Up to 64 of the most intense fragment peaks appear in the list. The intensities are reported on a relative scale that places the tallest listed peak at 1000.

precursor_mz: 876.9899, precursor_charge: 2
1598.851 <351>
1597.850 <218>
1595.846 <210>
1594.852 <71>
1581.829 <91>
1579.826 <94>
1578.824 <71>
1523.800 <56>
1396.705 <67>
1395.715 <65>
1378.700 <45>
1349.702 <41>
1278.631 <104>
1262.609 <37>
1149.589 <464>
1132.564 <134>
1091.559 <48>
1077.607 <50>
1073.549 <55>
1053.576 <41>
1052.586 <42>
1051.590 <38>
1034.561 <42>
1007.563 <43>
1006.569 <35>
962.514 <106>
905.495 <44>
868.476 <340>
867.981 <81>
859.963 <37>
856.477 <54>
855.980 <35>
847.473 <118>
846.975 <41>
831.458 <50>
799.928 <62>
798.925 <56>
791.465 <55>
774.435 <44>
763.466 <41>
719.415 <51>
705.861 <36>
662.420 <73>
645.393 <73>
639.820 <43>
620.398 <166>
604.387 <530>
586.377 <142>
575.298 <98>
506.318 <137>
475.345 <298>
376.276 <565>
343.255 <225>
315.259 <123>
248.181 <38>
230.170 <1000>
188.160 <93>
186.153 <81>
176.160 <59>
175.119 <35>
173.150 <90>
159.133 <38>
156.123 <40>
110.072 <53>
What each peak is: 230.170 is cleaved tag | 376.276 is y1 | 604.387 is y3 | 1149.589 is b7 | 868.476 is p-NH3++ | 475.345 is y2 | 343.255 is b1 | 586.377 is y3-H2O | 506.318 is b2 | 1132.564 is b7-NH3 | 315.259 is a1 | 962.514 is y6 | 1278.631 is b8 | 575.298 is b7++ | 867.981 is p-H2O++ | 645.393 is b3-NH3 | 662.420 is b3 | 791.465 is b4 | 1073.549 is y7-H2O | 719.415 is y4 | 831.458 is b5-NH3 | 1091.559 is y7 | 905.495 is y5 | 774.435 is b4-NH3 | 639.820 is b8++ | 1034.561 is b6 | 763.466 is a4 | 705.861 is y9++ | 1006.569 is a6
Call: [+229.1629]-LYREGWDEVK[+229.1629]
P(correct): 99%
Modified residues: a TMT 6/10/11-plex tag on the N-terminus and a TMT 6/10/11-plex tag on K10
Monoisotopic mass: 1751.9612 Da
Precursor mass error: +2.3 ppm
Organism: Mus musculus
Residues the ladder does not order: none

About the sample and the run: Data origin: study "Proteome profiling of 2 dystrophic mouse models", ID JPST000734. The sample analysed here came from Mus musculus. The peptides result from digestion with trypsin. Fragment spectra were generated by HCD and measured on Q Exactive.